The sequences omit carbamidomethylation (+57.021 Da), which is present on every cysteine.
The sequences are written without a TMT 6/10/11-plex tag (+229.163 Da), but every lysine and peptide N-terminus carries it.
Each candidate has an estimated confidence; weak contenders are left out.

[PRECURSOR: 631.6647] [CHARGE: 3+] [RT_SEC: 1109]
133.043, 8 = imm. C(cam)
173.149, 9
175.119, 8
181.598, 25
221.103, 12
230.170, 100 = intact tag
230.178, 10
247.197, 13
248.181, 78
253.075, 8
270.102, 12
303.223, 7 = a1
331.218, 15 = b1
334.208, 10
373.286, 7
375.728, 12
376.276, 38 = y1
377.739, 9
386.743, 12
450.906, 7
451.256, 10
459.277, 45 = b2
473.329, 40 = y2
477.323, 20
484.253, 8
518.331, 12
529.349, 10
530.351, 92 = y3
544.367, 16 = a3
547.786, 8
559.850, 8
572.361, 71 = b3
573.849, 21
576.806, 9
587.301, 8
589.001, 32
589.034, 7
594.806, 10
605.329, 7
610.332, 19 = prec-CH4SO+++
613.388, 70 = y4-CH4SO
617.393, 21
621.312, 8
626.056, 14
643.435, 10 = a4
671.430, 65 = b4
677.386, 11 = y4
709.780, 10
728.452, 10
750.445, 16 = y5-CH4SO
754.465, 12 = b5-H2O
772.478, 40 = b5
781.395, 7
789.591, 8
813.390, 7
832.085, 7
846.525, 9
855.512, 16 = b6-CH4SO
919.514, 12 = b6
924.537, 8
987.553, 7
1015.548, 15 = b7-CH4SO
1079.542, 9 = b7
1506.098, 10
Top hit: TQLVTM[+15.9949]CHM[+15.9949]GPK
Est. probability: 99%
Modifications: oxidation on M6 and oxidation on M9 | Monoisotopic mass: 1891.9724 Da | Precursor error: -0.1 ppm | Matched intensity: 58% | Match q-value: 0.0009 | Protein: SPT6 homolog, histone chaperone and transcription elongation factor (Supt6h, F1LR36) | Protein's organism: Rattus norvegicus | Precursor neutral mass: 1891.972 Da | Order taken from the database: none

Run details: The sample under study is from Rattus norvegicus. Experimental condition: material: whole brain. Protease used: trypsin. Fragment spectra were generated by HCD and measured on Orbitrap Fusion.